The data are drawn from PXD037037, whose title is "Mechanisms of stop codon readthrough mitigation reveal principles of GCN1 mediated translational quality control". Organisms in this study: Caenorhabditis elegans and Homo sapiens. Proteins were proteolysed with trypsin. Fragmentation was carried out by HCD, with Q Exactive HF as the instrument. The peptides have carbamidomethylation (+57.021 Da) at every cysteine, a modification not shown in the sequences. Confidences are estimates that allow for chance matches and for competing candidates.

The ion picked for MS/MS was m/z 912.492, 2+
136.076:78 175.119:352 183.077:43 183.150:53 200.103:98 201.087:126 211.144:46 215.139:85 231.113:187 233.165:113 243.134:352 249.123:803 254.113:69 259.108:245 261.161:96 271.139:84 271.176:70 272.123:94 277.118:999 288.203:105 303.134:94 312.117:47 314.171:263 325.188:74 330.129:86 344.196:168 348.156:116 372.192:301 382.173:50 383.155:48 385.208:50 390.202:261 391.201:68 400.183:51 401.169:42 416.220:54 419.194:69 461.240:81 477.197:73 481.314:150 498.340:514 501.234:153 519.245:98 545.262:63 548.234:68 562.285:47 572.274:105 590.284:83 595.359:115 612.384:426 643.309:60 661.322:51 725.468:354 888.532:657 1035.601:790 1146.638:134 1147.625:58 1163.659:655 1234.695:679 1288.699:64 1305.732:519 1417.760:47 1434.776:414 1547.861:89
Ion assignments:
| m/z | ion |
|---|---|
| 136.076 | imm Y |
| 175.119 | y1 |
| 183.077 | internal-EA-H2O |
| 183.150 | internal-PI-CO |
| 200.103 | internal-AQ |
| 201.087 | internal-EA |
| 211.144 | internal-PI |
| 215.139 | internal-IE-CO |
| 233.165 | internal-FI-CO |
| 243.134 | internal-IE |
| 249.123 | a2 |
| 254.113 | internal-EAA-H2O |
| 259.108 | b2-H2O |
| 261.161 | internal-FI |
| 271.139 | internal-AAQ |
| 271.176 | y2-NH3 |
| 272.123 | internal-EAA |
| 277.118 | b2 |
| 288.203 | y2 |
| 314.171 | internal-IEA |
| 325.188 | internal-INP |
| 372.192 | b3-H2O |
| 385.208 | internal-IEAA |
| 390.202 | b3 |
| 391.201 | internal-YIN |
| 400.183 | internal-EAAQ |
| 461.240 | internal-FIEA |
| 481.314 | y4-NH3 |
| 498.340 | y4 |
| 501.234 | b4-H2O |
| 519.245 | b4 |
| 562.285 | a5 |
| 572.274 | b5-H2O |
| 590.284 | b5 |
| 595.359 | y5-NH3 |
| 612.384 | y5 |
| 643.309 | b6-H2O |
| 661.322 | b6 |
| 725.468 | y6 |
| 888.532 | y7 |
| 1035.601 | y8 |
| 1146.638 | y9-NH3 |
| 1163.659 | y9 |
| 1234.695 | y10 |
| 1288.699 | y11-NH3 |
| 1305.732 | y11 |
| 1417.760 | y12-NH3 |
| 1434.776 | y12 |
| 1547.861 | y13 |
Match: EFIEAAQFYINPILR (very strong, 99%)
Modifications: none; Chemical formula: C87H130N20O23; Theoretical neutral mass: 1822.9618 Da; From protein: C-CAP/cofactor C-like domain-containing protein (cas-1, Q95YA9); Organism: Caenorhabditis elegans; Precursor neutral mass: 1822.969 Da